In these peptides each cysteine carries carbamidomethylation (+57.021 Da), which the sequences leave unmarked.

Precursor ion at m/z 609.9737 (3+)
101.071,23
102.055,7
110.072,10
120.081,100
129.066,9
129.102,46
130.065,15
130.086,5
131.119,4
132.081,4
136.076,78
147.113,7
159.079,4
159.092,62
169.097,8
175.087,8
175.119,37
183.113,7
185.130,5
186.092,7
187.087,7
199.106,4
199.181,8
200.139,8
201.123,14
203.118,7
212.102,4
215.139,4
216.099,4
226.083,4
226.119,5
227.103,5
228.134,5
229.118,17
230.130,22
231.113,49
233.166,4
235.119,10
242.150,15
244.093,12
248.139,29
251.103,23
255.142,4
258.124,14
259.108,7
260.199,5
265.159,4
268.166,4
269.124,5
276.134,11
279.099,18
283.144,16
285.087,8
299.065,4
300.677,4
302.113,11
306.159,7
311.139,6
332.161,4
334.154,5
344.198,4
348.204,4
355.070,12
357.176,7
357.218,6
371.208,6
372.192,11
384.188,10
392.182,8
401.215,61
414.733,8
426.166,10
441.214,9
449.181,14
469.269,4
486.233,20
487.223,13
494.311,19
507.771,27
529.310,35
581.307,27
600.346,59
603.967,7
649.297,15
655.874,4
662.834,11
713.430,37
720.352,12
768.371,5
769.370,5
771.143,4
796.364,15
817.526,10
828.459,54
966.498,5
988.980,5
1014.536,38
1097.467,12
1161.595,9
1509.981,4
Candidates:
1. QFLDYFWDIAKPER, probability 99%
Monoisotopic mass: 1826.8992 Da
Order not shown by the fragments: Q1-F2, P12-E13
Assignments:
| m/z | ion |
|---|---|
| 101.07 | a1 |
| 102.06 | E immonium |
| 120.08 | F immonium |
| 136.08 | Y immonium |
| 159.09 | W immonium |
| 175.12 | y1 |
| 185.13 | int(IA) |
| 199.11 | int(PE-CO) |
| 200.14 | int(AK) |
| 201.12 | int(LD-CO) |
| 227.10 | int(PE) |
| 229.12 | int(LD) |
| 248.14 | a2 |
| 251.10 | int(DY-CO) |
| 258.12 | b2-H2O |
| 259.11 | b2-NH3 |
| 265.16 | y4++ |
| 276.13 | b2 |
| 279.10 | int(DY) |
| 283.14 | int(YF-CO) |
| 300.68 | y5++ |
| 302.11 | int(WD) |
| 306.16 | int(FW-CO) |
| 311.14 | int(YF) |
| 334.15 | int(FW) |
| 357.22 | y6++ |
| 371.21 | b3-H2O |
| 372.19 | b3-NH3 |
| 384.19 | y3-NH3 |
| 392.18 | int(LDY) |
| 401.22 | y3 |
| 414.73 | y7++ |
| 426.17 | int(DYF) |
| 449.18 | int(FWD) |
| 486.23 | b4-H2O |
| 487.22 | b4-NH3 |
| 507.77 | y8++ |
| 529.31 | y4 |
| 581.31 | y9++ |
| 600.35 | y5 |
| 603.97 | precursor-H2O+++ |
| 649.30 | b5-H2O |
| 662.83 | y10++ |
| 713.43 | y6 |
| 720.35 | y11++ |
| 796.36 | b6-H2O |
| 828.46 | y7 |
| 1014.54 | y8 |
| 1097.47 | b8-H2O |

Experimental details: enzyme=trypsin. Analysis was carried out on Q Exactive HF.